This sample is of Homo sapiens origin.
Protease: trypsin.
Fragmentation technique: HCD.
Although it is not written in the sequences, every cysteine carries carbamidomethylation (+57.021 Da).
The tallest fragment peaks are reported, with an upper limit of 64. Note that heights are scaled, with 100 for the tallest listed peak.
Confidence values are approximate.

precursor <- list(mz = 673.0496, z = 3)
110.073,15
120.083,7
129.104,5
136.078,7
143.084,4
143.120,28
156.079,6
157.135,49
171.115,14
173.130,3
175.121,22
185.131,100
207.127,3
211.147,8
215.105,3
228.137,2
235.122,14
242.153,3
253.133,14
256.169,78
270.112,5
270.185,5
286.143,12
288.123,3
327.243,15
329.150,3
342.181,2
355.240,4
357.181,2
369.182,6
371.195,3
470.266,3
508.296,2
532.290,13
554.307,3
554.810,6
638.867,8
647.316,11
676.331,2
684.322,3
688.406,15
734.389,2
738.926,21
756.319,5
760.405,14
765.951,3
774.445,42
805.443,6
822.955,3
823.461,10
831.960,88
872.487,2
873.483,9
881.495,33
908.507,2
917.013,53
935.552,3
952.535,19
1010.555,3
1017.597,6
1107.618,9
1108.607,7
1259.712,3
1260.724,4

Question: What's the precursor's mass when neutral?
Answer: Subtract 1.00728 from the m/z and multiply the result by 3: 2016.127 Da.

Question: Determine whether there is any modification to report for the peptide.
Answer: No reportable modification.

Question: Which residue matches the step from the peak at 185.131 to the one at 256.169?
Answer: Gap 71.038: alanine (A), residue mass 71.037.

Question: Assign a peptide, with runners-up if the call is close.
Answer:
* LAAVDATVNQVLASRYGIR (confidence 0.99)

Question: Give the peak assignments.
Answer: 185.131 [b2], 831.960 [y15++], 256.169 [b3], 917.013 [y17++], 157.135 [a2], 774.445 [y14++], 881.495 [y16++], 143.120 [int(AV-CO)], 175.121 [y1], 738.926 [y13++], 952.535 [y18++], 688.406 [y12++], 327.243 [a4], 171.115 [int(AV)], 286.143 [int(AVD)], 638.867 [y11++], 136.078 [imm. Y], 805.443 [y7-NH3], 1017.597 [y9-NH3], 270.112 [int(DAT-H2O)], 355.240 [b4], 143.084 [int(AA)], 215.105 [int(VD)], 822.955 [y15-H2O++], 242.153 [int(AAV)], 935.552 [y8], 470.266 [b5], 288.123 [int(DAT)], 228.137 [int(QV)], 872.487 [y16-H2O++], 908.507 [y17-NH3++], 508.296 [y4], 342.181 [int(VNQ)], 357.181 [int(AAVD)]

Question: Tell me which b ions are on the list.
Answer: b2, b3, b4 and b5.